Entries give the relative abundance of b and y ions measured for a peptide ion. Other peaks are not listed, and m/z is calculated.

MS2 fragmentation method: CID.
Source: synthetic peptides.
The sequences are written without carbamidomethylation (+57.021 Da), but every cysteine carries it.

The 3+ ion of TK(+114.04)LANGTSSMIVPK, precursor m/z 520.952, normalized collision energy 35
	[244.166,0.17] (y2)
	[337.699,0.02] (y6^2)
	[343.234,0.10] (y3)
	[344.193,0.07] (b2)
	[350.193,0.01] (b6^2)
	[381.215,0.08] (y7^2)
	[400.717,0.10] (b7^2)
	[431.739,0.02] (y8^2)
	[444.233,0.06] (b8^2)
	[456.318,0.09] (y4)
	[457.277,0.04] (b3)
	[460.250,0.04] (y9^2)
	[487.749,1.00] (b9^2)
	[528.314,0.01] (b4)
	[552.790,0.02] (y11^2)
	[587.359,0.07] (y5)
	[609.332,0.03] (y12^2)
	[609.811,0.11] (b11^2)
	[642.357,0.05] (b5)
	[659.345,0.19] (b12^2)
	[674.391,0.26] (y6)
	[699.378,0.04] (b6)
	[707.872,0.01] (b13^2)
	[730.401,0.02] (y13^2)
	[761.423,0.13] (y7)
	[800.426,0.03] (b7)

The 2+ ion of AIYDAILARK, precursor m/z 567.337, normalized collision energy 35
	[185.128,0.07] (b2)
	[300.713,0.02] (y5^2)
	[303.214,0.09] (y2)
	[336.232,0.10] (y6^2)
	[348.192,0.03] (b3)
	[374.251,0.18] (y3)
	[393.745,0.07] (y7^2)
	[463.219,0.11] (b4)
	[475.277,1.00] (y8^2)
	[487.335,0.47] (y4)
	[531.819,0.08] (y9^2)
	[534.256,0.12] (b5)
	[600.419,0.34] (y5)
	[647.340,0.08] (b6)
	[671.456,0.45] (y6)
	[760.424,0.03] (b7)
	[786.483,0.33] (y7)
	[831.461,0.01] (b8)
	[949.547,0.40] (y8)
	[987.562,0.09] (b9)

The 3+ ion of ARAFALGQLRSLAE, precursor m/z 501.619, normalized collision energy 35
	[148.060,0.06] (y1)
	[219.098,0.22] (y2)
	[288.161,0.02] (y5^2)
	[315.690,0.02] (b6^2)
	[332.182,0.01] (y3)
	[344.200,0.06] (b7^2)
	[408.230,0.12] (b8^2)
	[408.732,0.10] (y7^2)
	[419.214,0.11] (y4)
	[437.243,0.13] (y8^2)
	[446.251,0.01] (b4)
	[464.772,0.39] (b9^2)
	[493.785,0.05] (y9^2)
	[517.288,0.02] (b5)
	[529.304,0.02] (y10^2)
	[542.822,0.19] (b10^2)
	[575.315,0.22] (y5)
	[586.338,0.13] (b11^2)
	[602.838,0.05] (y11^2)
	[630.372,0.12] (b6)
	[638.356,0.05] (y12^2)
	[642.880,0.96] (b12^2)
	[678.399,1.00] (b13^2)
	[687.394,0.05] (b7)
	[688.399,0.11] (y6)
	[716.407,0.02] (y13^2)
	[815.452,0.04] (b8)
	[816.457,0.04] (y7)
	[873.479,0.02] (y8)

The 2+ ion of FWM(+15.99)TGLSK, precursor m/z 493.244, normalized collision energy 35
	[147.113,0.03] (y1)
	[234.145,0.07] (y2)
	[334.155,0.44] (b2)
	[347.229,0.02] (y3)
	[404.250,0.08] (y4)
	[419.710,0.11] (y7^2)
	[481.190,0.08] (b3)
	[505.298,0.27] (y5)
	[582.238,0.03] (b4)
	[639.260,0.01] (b5)
	[652.333,1.00] (y6)
	[752.344,0.04] (b6)
	[838.413,0.13] (y7)
	[839.376,0.07] (b7)

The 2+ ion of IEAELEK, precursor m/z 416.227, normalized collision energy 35
	[147.113,0.01] (y1)
	[243.134,0.38] (b2)
	[314.171,0.02] (b3)
	[389.239,0.04] (y3)
	[443.214,0.02] (b4)
	[518.282,0.03] (y4)
	[589.319,1.00] (y5)
	[685.340,0.02] (b6)
	[718.362,0.22] (y6)

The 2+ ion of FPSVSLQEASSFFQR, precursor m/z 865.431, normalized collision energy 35
	[245.128,0.02] (b2)
	[303.178,0.09] (y2)
	[332.160,0.06] (b3)
	[431.229,0.08] (b4)
	[450.246,0.28] (y3)
	[486.233,0.01] (y8^2)
	[518.261,0.07] (b5)
	[597.314,0.35] (y4)
	[606.804,0.04] (y10^2)
	[631.345,0.11] (b6)
	[650.320,0.03] (y11^2)
	[684.346,0.46] (y5)
	[699.854,0.07] (y12^2)
	[743.370,0.08] (y13^2)
	[759.404,0.25] (b7)
	[771.378,0.77] (y6)
	[791.897,0.48] (y14^2)
	[842.416,0.88] (y7)
	[888.446,0.13] (b8)
	[959.483,0.17] (b9)
	[971.458,0.78] (y8)
	[1046.515,0.06] (b10)
	[1099.517,0.92] (y9)
	[1133.547,0.07] (b11)
	[1212.601,0.30] (y10)
	[1280.616,0.07] (b12)
	[1299.633,1.00] (y11)
	[1398.701,0.13] (y12)
	[1427.684,0.02] (b13)
	[1485.733,0.14] (y13)
	[1555.743,0.03] (b14)

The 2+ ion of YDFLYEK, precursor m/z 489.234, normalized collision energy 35
	[147.113,0.02] (y1)
	[276.155,0.02] (y2)
	[279.098,0.39] (b2)
	[426.166,0.09] (b3)
	[439.219,0.15] (y3)
	[539.250,0.05] (b4)
	[552.303,0.16] (y4)
	[699.371,1.00] (y5)
	[702.313,0.03] (b5)
	[814.398,0.18] (y6)
	[831.356,0.04] (b6)

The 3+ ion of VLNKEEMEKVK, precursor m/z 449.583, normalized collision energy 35
	[147.113,0.04] (y1)
	[213.160,0.09] (b2)
	[246.181,0.02] (y2)
	[292.674,0.01] (b5^2)
	[317.683,0.06] (y5^2)
	[357.195,0.03] (b6^2)
	[374.276,0.05] (y3)
	[382.205,0.07] (y6^2)
	[422.715,0.08] (b7^2)
	[455.298,0.02] (b4)
	[487.237,0.03] (b8^2)
	[503.319,0.10] (y4)
	[510.773,0.04] (y8^2)
	[551.284,0.04] (b9^2)
	[567.795,1.00] (y9^2)
	[584.340,0.05] (b5)
	[600.818,0.06] (b10^2)
	[624.337,0.48] (y10^2)
	[634.359,0.08] (y5)
	[713.383,0.03] (b6)
	[763.402,0.02] (y6)
	[844.423,0.14] (b7)

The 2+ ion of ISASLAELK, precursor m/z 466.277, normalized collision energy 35
	[147.113,0.02] (y1)
	[201.123,0.31] (b2)
	[260.197,0.13] (y2)
	[272.160,0.02] (b3)
	[359.193,0.06] (b4)
	[366.219,0.04] (y7^2)
	[389.239,0.09] (y3)
	[409.735,0.02] (y8^2)
	[460.277,0.11] (y4)
	[472.277,0.04] (b5)
	[543.314,0.03] (b6)
	[573.361,0.14] (y5)
	[660.393,0.28] (y6)
	[672.356,0.04] (b7)
	[731.430,1.00] (y7)
	[785.440,0.04] (b8)
	[818.462,0.44] (y8)

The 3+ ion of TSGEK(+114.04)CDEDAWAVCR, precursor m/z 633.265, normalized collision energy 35
	[189.087,0.02] (b2)
	[335.150,0.14] (y2)
	[346.171,0.14] (y5^2)
	[375.151,0.06] (b4)
	[381.689,0.03] (y6^2)
	[389.163,0.01] (b6^2)
	[434.218,0.58] (y3)
	[439.203,0.03] (y7^2)
	[446.677,0.02] (b7^2)
	[505.255,1.00] (y4)
	[511.198,0.07] (b8^2)
	[561.238,0.05] (y9^2)
	[568.712,0.17] (b9^2)
	[604.230,0.45] (b10^2)
	[617.289,0.12] (b5)
	[691.334,0.63] (y5)
	[697.270,0.54] (b11^2)
	[732.788,0.30] (b12^2)
	[762.372,0.26] (y6)
	[777.320,0.07] (b6)
	[782.323,0.13] (b13^2)
	[826.843,0.02] (y12^2)
	[855.354,0.38] (y13^2)
	[862.338,0.06] (b14^2)
	[877.398,0.07] (y7)
	[892.346,0.04] (b7)
	[898.870,0.02] (y14^2)
	[1006.441,0.02] (y8)
	[1021.389,0.04] (b8)
	[1136.416,0.04] (b9)
	[1207.453,0.12] (b10)